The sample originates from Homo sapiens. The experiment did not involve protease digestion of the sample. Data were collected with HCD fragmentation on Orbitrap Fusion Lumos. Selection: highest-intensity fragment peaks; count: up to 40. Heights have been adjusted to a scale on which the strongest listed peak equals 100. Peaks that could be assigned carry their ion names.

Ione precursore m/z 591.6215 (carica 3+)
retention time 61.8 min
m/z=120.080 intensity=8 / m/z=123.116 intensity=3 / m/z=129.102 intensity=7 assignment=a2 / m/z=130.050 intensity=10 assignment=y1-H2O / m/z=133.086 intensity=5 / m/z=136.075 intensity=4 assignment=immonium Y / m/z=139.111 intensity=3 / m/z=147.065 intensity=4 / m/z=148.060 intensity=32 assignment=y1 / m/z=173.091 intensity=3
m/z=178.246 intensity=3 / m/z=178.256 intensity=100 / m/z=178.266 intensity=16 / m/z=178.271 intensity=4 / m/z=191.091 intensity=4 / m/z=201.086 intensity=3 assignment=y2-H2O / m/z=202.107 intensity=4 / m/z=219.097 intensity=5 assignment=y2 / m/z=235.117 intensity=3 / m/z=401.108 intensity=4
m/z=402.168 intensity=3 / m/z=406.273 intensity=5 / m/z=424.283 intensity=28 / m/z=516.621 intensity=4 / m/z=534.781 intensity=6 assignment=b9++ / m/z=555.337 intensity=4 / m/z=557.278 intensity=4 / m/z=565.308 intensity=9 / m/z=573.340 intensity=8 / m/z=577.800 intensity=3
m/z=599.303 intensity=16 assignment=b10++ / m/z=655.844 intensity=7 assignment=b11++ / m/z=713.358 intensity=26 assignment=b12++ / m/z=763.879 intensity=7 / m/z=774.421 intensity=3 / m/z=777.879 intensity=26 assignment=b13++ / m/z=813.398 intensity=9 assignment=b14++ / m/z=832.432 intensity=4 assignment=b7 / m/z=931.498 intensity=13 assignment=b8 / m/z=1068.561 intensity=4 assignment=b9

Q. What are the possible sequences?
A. VGDYRQLVHELDEAE 99%

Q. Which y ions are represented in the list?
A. y1 and y2.

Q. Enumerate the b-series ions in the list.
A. b7, b8, b9, b10, b11, b12, b13 and b14.

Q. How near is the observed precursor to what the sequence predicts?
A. The calculated value is m/z 591.6198, and the resulting error is +2.8 ppm.